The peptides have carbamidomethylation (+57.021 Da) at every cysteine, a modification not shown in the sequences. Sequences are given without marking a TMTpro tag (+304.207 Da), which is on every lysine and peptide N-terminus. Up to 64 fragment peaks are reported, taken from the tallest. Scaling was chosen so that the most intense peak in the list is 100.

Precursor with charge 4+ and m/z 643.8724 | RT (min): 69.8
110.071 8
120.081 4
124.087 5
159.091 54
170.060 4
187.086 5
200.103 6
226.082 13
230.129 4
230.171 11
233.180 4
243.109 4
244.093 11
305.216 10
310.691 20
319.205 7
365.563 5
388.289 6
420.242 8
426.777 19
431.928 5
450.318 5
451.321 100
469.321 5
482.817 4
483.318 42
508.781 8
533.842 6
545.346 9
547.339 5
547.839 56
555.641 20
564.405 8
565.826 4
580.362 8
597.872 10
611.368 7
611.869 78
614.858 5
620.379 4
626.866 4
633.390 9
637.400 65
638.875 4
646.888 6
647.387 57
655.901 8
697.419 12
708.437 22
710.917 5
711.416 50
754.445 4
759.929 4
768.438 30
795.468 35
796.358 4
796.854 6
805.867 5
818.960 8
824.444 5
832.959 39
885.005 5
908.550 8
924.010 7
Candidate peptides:
1) DKLEQAQNELSAWK: 99%
Modified residues: only the fixed ones
Chemical formula: C96[13C]21H189N23[15N]6O34
Intensity explained: 76%
Bonds covered: 13 of 13
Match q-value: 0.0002
Species: Homo sapiens
Precursor neutral mass: 2571.460 Da
Residues the ladder does not order: none
Annotated peaks: 159.091 is imm. W, 200.103 is int. QA, 226.082 is int. NE-H2O, 243.109 is int. QN, 244.093 is int. NE, 305.216 is cleaved tag, 310.691 is y2-NH3(2+), 319.205 is y2(2+), 420.242 is b1, 426.777 is b2(2+), 451.321 is y1, 483.318 is b3(2+), 547.839 is b4(2+), 611.869 is b5(2+), 620.379 is y2-NH3, 637.400 is y2, 638.875 is b6-NH3(2+), 647.387 is b6(2+), 708.437 is y3, 711.416 is b7(2+), 759.929 is b8-NH3(2+), 768.438 is b8(2+), 795.468 is y4, 824.444 is b9-NH3(2+), 832.959 is b9(2+), 908.550 is y5, 924.010 is b11-H2O(2+)

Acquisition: The sample under study is from Homo sapiens. The sample: material: cells. Enzyme: trypsin. Fragmentation by HCD.